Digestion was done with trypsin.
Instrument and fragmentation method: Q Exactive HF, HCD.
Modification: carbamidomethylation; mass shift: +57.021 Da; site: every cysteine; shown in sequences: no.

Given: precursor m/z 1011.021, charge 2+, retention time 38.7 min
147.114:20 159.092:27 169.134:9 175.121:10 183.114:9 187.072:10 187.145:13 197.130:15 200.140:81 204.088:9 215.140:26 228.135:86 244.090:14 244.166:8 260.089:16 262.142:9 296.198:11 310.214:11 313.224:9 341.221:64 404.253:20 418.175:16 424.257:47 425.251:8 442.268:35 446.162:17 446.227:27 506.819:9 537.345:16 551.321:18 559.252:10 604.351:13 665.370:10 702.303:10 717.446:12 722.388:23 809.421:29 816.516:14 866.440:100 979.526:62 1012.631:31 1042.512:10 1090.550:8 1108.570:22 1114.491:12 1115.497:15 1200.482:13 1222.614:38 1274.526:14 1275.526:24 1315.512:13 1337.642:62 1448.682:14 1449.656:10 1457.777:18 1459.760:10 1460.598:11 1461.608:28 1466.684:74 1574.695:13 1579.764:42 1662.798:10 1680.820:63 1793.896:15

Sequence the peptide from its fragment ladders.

A neutral mass of 2020.027 Da follows from the precursor at m/z 1011.021 with charge 2+.

We read the y series from the C-terminus, starting from water plus a proton (19.018):
y1 147.114: +128.096 = K
y(n) 404.253: +257.139 = a gap (could be E + K, or R + T, in either order)
y(n) 551.321: +147.068 = F
y(n) 665.370: +114.049 = N
y(n) 722.388: +57.018 = G
y(n) 809.421: +87.033 = S
y(n) 866.440: +57.019 = G
y(n) 979.526: +113.086 = L/I
y(n) 1108.570: +129.044 = E
y(n) 1222.614: +114.044 = N
y(n) 1337.642: +115.028 = D
y(n) 1466.684: +129.042 = E
y(n) 1579.764: +113.080 = L/I
y(n) 1680.820: +101.056 = T
y(n) 1793.896: +113.076 = L/I
MH+ - last y ion: 227.14 = a gap (could be A + R, or L/I + N, or Q + V, in either order)

b series, reading in from the N-terminus, initial value a proton (1.007):
b2 228.135: +227.128 = a gap (could be A + R, or L/I + N, or Q + V, in either order)
b3 341.221: +113.086 = L/I
b4 442.268: +101.047 = T
b(n) 1042.512: +600.244 = a gap that this step does not resolve

Together the steps give <gap 227.128>LTLEDNELGSGNF<gap 257.139>K, with each open stretch written as its mass. Read L as L or I.

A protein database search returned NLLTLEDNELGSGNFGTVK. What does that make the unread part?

- NL: calculated 227.127, observed 227.128
- GTV: calculated 257.138, observed 257.139
Calculated mass 2020.011 Da; observed 2020.027 Da.

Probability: 0.99
Ions assigned: 147.114: y1, 404.253: y4, 551.321: y5, 665.370: y6, 722.388: y7, 809.421: y8, 866.440: y9, 979.526: y10, 1108.570: y11, 1222.614: y12, 1337.642: y13, 1466.684: y14, 1579.764: y15, 1680.820: y16, 1793.896: y17, 228.135: b2, 341.221: b3, 442.268: b4, 1042.512: b9, 1090.550: y11-18, 1448.682: y14-18, 1449.656: y14-17, 1662.798: y16-18, 424.257: b4-18, 537.345: b5-18, 200.140: a2, 313.224: a3, 187.145: internal-LT-28, 197.130: internal-LT-18, 215.140: internal-LT